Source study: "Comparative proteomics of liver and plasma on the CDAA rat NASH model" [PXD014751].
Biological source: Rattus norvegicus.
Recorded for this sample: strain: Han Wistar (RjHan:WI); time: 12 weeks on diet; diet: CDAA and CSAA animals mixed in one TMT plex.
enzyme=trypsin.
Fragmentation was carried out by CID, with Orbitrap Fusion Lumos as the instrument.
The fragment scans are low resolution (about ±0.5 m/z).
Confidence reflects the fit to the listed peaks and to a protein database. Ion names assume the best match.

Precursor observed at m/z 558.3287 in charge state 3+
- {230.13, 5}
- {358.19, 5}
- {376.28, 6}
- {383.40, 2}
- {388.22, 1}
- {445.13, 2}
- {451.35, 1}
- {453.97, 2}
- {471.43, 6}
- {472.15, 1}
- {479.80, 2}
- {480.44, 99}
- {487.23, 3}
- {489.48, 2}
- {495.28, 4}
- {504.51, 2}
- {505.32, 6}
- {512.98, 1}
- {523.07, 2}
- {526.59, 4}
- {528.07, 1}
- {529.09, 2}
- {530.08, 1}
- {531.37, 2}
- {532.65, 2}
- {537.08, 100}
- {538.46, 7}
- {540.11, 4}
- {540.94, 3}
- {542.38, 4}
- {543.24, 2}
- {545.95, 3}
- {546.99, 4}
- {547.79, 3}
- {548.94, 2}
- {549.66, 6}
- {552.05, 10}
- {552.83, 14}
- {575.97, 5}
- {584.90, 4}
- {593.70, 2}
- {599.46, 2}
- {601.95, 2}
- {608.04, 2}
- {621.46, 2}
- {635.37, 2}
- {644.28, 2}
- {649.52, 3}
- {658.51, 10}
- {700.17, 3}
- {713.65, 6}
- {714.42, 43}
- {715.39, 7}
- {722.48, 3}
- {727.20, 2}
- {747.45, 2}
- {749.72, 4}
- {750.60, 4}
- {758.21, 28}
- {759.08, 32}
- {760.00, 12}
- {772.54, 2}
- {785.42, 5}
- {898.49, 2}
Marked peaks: y1 376.28, y2 505.32, y6++ 480.44, y8++ 601.95, y9++ 658.51, b1 358.19, b4 714.42, b5 785.42, b6 898.49, b8++ 584.90, b4 isotope 715.39
Possible sequences:
1. (+229.16)-QIQDAINREK(+229.16) (prob. 99%)
PTMs: a TMT 6/10/11-plex tag on the N-terminus and a TMT 6/10/11-plex tag on K10
Mass error: -1.8 ppm
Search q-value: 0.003
Source protein: ATP synthase peripheral stalk subunit b, mitochondrial (Atp5pb, P19511)
Protein's organism: Rattus norvegicus
Observed mass: 1671.964 Da
Stretches of unproven order: Q3-D4, N7-R8